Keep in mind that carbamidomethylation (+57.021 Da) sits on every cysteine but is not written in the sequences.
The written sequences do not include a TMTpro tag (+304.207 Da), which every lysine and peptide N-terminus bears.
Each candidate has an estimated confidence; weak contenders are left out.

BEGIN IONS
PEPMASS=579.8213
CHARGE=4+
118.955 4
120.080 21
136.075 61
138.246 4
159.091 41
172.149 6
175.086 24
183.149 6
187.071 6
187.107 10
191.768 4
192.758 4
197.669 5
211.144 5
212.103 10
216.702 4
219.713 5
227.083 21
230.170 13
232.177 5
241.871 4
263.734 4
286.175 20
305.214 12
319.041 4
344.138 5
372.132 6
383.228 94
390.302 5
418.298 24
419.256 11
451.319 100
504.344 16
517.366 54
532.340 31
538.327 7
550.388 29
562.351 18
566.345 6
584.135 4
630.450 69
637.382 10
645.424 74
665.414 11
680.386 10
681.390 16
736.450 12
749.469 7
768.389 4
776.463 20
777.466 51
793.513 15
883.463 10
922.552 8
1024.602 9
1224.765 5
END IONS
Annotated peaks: 451.319 = y1 | 550.388 = y2 | 665.414 = y3 | 736.450 = y4 | 418.298 = b1 | 517.366 = b2 | 630.450 = b3 | 793.513 = b4 | 922.552 = b5 | 390.302 = a1 | 187.071 = AD internal | 212.103 = PN internal | 372.132 = PNC internal | 136.075 = immonium Y | 159.091 = immonium W | 305.214 = whole tag
Proposed peptide: LVLYETPNCWADVK
Conf.: 99%
Not ruled out: none in contention
Elemental formula: C94[13C]14H168N20[15N]4O29S
Theoretical neutral mass: 2315.2481 Da
Mass error: +3.5 ppm
Matched intensity: 44%
Cleavages seen: 9 of 13
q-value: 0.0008
Observed mass: 2315.256 Da
Order not shown by the fragments: T6-W10

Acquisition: The proteins underwent trypsin digestion. Mass spectrometer used: Orbitrap Exploris 480. Fragment m/z values are singly charged equivalents where a charge could be assigned, and as recorded otherwise.